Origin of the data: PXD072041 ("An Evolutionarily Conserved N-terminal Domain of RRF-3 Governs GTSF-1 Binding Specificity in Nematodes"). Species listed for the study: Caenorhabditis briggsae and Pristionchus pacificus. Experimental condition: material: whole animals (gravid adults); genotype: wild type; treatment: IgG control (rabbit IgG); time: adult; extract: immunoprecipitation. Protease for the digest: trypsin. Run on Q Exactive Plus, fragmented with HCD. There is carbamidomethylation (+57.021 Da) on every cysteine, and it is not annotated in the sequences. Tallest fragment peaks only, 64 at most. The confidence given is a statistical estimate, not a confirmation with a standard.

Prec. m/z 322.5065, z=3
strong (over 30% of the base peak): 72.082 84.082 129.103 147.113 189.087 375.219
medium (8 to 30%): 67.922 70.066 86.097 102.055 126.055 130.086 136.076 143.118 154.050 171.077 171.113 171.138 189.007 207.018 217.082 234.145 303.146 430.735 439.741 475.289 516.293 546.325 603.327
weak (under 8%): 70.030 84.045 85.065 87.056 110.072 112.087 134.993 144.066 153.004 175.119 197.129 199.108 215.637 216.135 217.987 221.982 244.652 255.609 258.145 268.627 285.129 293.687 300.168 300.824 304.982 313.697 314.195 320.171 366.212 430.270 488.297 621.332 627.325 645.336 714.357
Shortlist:
- SEYRPVSK 99%
Calculated mass: 964.4978 Da | Precursor mass error: -0.1 ppm | Matched intensity: 62% | Backbone bonds with an ion: 6 of 7 | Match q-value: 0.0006 | Protein: Pat-12 (WBGene00107396, A0A2A6C955) | Protein positions: 1607-1614 | Observed mass: 964.498 Da
What each peak is: [(70.066, "imm(P)"), (72.082, "imm(V)"), (84.045, "imm(E-H2O)"), (84.082, "imm(K-NH3)"), (102.055, "imm(E)"), (112.087, "imm(R-NH3)"), (129.103, "y1-H2O+"), (130.086, "y1-NH3+"), (136.076, "imm(Y)"), (147.113, "y1+"), (189.087, "a2+"), (197.129, "int. PV"), (215.637, "y4++"), (216.135, "y2-H2O+"), (217.082, "b2+"), (234.145, "y2+"), (268.627, "b4++"), (293.687, "y5++"), (320.171, "int. YR"), (366.212, "y6-H2O++"), (375.219, "y6++"), (430.270, "y4+"), (430.735, "y7-H2O++"), (439.741, "y7++"), (516.293, "int. YRPV"), (714.357, "b6-H2O+")]